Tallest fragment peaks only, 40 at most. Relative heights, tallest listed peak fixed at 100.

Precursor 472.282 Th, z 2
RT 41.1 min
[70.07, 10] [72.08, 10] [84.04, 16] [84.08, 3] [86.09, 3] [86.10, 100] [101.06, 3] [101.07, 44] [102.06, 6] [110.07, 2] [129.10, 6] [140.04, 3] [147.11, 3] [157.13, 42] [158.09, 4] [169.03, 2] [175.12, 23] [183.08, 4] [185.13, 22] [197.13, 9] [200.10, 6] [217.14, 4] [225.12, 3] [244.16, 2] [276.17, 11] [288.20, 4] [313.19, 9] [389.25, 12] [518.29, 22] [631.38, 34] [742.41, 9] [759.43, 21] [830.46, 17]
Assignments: 175.12 = y1, 276.17 = y2, 389.25 = y3, 518.29 = y4, 631.38 = y5, 759.43 = y6, 185.13 = b2, 313.19 = b3, 158.09 = y1-NH3, 742.41 = y6-NH3, 157.13 = a2, 200.10 = int. AQ, 84.04 = E-H2O immonium, 86.10 = L/I immonium, 101.07 = Q immonium, 102.06 = E immonium
Call: LAQLELTR
How sure: secure, 99%
Could also be: none
PTMs: none | Molecular formula: C41H74N12O13 | Cleavages seen: 6 of 7 | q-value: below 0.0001 | Residues the ladder does not order: L1-A2

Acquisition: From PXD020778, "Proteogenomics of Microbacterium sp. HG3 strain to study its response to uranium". The specimen is from Microbacterium sp. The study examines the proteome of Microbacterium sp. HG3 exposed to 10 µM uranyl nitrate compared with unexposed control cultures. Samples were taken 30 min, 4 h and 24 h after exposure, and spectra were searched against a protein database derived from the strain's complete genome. Sample details: strain: HG3. Protease for the digest: trypsin. The instrument used was Q Exactive HF.